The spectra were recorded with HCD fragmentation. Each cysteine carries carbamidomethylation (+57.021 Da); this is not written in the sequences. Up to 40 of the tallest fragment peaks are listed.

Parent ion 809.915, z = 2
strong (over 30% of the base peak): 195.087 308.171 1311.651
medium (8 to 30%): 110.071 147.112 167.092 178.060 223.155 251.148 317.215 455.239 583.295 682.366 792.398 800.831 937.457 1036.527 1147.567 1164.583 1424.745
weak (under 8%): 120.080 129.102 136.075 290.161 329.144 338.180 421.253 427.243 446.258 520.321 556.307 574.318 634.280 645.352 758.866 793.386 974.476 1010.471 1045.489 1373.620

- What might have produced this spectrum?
  GHLFQVEYAQEAVK (very strong)

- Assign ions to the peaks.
  m/z 147.112: y1
m/z 317.215: y3
m/z 446.258: y4
m/z 574.318: y5
m/z 645.352: y6
m/z 937.457: y8
m/z 1036.527: y9
m/z 1164.583: y10
m/z 1311.651: y11
m/z 1424.745: y12
m/z 195.087: b2
m/z 308.171: b3
m/z 455.239: b4
m/z 583.295: b5
m/z 682.366: b6
m/z 974.476: b8
m/z 129.102: y1-H2O
m/z 556.307: y5-H2O
m/z 1147.567: y10-NH3
m/z 290.161: b3-H2O
m/z 167.092: a2
m/z 427.243: a4
m/z 223.155: int. HL-CO
m/z 251.148: int. HL
m/z 329.144: int. AQE
m/z 110.071: imm(H)
m/z 120.080: imm(F)
m/z 136.075: imm(Y)